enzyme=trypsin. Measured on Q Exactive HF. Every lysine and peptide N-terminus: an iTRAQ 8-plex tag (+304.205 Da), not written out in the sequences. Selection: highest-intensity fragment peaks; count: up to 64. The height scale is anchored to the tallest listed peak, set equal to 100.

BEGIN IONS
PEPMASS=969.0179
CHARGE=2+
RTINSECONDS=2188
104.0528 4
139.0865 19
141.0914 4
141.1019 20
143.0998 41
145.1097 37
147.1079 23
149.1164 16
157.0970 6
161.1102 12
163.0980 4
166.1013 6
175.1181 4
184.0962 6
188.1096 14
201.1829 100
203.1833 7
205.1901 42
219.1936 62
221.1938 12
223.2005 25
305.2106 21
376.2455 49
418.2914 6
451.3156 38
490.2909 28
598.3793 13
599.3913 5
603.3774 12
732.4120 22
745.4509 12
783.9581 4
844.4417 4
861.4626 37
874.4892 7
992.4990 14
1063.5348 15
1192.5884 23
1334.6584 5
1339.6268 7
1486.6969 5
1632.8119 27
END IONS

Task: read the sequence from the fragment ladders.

The precursor ion at m/z 969.0179 carries charge 2+, so its neutral mass is 1936.021 Da.

y ladder as read from the C-terminus, with water plus a proton (19.018) as the base:
y1 451.3156: +432.2978 = K(+304.21)
y2 598.3793: +147.0637 = F
y3 745.4509: +147.0716 = F
y4 874.4892: +129.0383 = E
y ion 1334.6584: +460.1692 = an unassigned stretch
Mass difference, last y ion to MH+: 602.37 = an unassigned stretch

b ladder as read from the N-terminus, with a proton (1.007) as the base:
b1 376.2455: +375.2382 = A with the terminal +304.21
b2 490.2909: +114.0454 = N
b3 603.3774: +113.0865 = L/I
b4 732.4120: +129.0346 = E
b5 861.4626: +129.0506 = E
b6 992.4990: +131.0364 = M
b7 1063.5348: +71.0358 = A
b8 1192.5884: +129.0536 = E
What remains between the final b ion and the whole peptide (MH+, less water)? 726.43 = an unassigned stretch

The peptide ANLEEMAEFFK is the match, with a theoretical mass of 1936.023 Da. Telling L from I takes more than these masses.

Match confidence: near certain, 99%
What each peak is: 104.0528: M immonium, 305.2106: whole tag, 376.2455: b1, 451.3156: y1, 490.2909: b2, 598.3793: y2, 603.3774: b3, 732.4120: b4, 745.4509: y3, 844.4417: b5-NH3, 861.4626: b5, 874.4892: y4, 992.4990: b6, 1063.5348: b7, 1192.5884: b8, 1334.6584: y8, 1339.6268: b9, 1486.6969: b10